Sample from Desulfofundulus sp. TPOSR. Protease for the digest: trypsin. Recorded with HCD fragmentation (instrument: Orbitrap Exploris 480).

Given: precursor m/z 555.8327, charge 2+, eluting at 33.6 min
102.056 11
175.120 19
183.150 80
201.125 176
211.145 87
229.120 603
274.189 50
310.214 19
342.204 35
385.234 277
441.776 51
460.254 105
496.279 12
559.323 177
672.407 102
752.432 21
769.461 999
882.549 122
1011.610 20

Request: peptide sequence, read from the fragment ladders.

The precursor ion (m/z 555.8327, charge 2+) has a neutral mass of 1109.651 Da.

y ladder as read from the C-terminus, with water plus a proton (19.018) as the base:
y1 175.120: +156.102 = R
y2 274.189: +99.069 = V
y ion 460.254: +186.065 = a gap, perhaps W, or A + D, or E + G
y ion 559.323: +99.069 = V
y ion 672.407: +113.084 = L/I
y ion 769.461: +97.054 = P
y ion 882.549: +113.088 = L/I
Delta mass, final y ion to intact peptide (MH+): 228.11 = a gap, perhaps D + L/I, or E + V, or M + P

b ladder, starting at 1.007 for a proton, read from the N-terminus:
b2 229.120: +228.113 = a gap, perhaps D + L/I, or E + V, or M + P
b3 342.204: +113.084 = L/I

Together the steps give (228.113 Da)LPLV(186.065 Da)VR, with each open stretch written as its mass. Mass does not tell L from I, so L stands for either.

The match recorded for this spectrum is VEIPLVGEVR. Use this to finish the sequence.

- VE: calculated 228.111, observed 228.113
- GE: calculated 186.064, observed 186.065
Whole peptide: calculated 1109.644 Da, measured 1109.651.

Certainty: 0.99
Identified fragments:
- E immonium, 102.056
- y1, 175.120
- int IP-CO, 183.150
- a2, 201.125
- int IP, 211.145
- b2, 229.120
- y2, 274.189
- int PLV, 310.214
- b3, 342.204
- y7++, 385.234
- y8++, 441.776
- y4, 460.254
- int PLVGE, 496.279
- y5, 559.323
- y6, 672.407
- y7-NH3, 752.432
- y7, 769.461
- y8, 882.549